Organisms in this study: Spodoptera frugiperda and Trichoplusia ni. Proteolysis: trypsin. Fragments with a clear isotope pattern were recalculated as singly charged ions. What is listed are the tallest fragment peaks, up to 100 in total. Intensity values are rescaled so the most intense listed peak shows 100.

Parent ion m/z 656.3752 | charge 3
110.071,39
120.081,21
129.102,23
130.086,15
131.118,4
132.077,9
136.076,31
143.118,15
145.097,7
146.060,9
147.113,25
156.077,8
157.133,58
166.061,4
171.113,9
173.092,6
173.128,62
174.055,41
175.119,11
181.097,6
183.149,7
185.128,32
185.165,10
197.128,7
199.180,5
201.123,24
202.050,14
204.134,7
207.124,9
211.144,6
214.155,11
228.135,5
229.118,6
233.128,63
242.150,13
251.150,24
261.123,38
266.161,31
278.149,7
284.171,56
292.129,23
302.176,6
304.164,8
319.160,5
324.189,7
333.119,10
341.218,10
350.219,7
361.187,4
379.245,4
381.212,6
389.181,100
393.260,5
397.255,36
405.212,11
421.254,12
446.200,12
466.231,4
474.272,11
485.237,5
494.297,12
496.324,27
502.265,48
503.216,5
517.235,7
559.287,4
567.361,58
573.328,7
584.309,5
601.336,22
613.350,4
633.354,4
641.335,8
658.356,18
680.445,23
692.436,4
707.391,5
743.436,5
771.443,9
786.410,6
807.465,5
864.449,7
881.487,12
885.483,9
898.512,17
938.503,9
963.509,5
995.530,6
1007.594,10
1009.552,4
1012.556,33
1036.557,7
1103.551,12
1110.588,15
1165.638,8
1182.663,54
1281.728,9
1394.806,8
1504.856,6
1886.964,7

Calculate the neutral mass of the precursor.
That works out to 1966.104 Da: (m/z − 1.00728) × 3.

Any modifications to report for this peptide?
Yes. Reportable: dioxidation on W11.

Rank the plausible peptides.
LAPYQLVGLNW[Dioxidation]LAVLHK (90%)

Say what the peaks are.
internal PYQ 389.181
y5 567.361
a2 157.133
y2 284.171
y10 1182.663
internal PYQL 502.265
imm. H 110.071
y3 397.255
y8 1012.556
b2 185.128
imm. Y 136.076
y2-H2O 266.161
y4 496.324
y1 147.113
y6 680.445
y1-H2O 129.102
internal PYQLV 601.336
internal PYQLVG 658.356
y7 898.512
y1-NH3 130.086
y7-NH3 881.487
internal LNW[Dioxidation] 446.200
internal AVLH 421.254
internal YQL 405.212
internal QLV 341.218
y11 1281.728
y10-NH3 1165.638
y12 1394.806
internal VLH 350.219
y8-NH3 995.530
internal LNW[Dioxidation]L 559.287
y3-H2O 379.245

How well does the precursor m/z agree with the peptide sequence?
Theoretical m/z 656.3753; mass error -0.1 ppm.